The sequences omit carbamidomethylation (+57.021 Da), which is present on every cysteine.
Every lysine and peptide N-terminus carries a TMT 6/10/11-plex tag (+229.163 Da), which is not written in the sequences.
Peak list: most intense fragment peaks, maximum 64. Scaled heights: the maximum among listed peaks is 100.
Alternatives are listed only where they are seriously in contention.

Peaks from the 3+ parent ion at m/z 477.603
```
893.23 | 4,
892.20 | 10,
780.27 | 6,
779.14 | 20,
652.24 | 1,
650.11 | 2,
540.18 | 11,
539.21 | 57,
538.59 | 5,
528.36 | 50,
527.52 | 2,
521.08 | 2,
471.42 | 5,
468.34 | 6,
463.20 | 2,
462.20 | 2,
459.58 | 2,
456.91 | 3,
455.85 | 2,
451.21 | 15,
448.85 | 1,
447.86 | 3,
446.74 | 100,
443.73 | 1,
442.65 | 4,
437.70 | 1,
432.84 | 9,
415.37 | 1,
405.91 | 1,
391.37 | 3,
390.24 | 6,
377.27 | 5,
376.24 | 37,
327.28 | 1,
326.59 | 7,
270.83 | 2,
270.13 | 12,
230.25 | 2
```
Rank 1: GSFEEIYK
Confidence in the match: high, 98%
PTMs: only the fixed ones
Chemical formula: C61[13C]8H105N11[15N]2O19
Intensity explained: 80%
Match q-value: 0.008
Source protein: Ras-related protein R-Ras2 (Rras2, P62071)
Residues: 99-106
Organism: Mus musculus
Annotation:
b6++: 446.74
y2: 539.21
b7++: 528.36
y1: 376.24
b5: 779.14
y2++: 270.13
y2 M+1: 540.18
b6: 892.20
y3++: 326.59
b5 M+1: 780.27
b5++: 390.24
y1 M+1: 377.27
b6 M+1: 893.23

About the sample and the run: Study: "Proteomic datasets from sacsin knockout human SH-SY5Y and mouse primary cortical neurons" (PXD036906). Species sampled: Mus musculus. Digestion enzyme: trypsin. Fragmentation type: CID. Fragment tolerance: 0.5 m/z.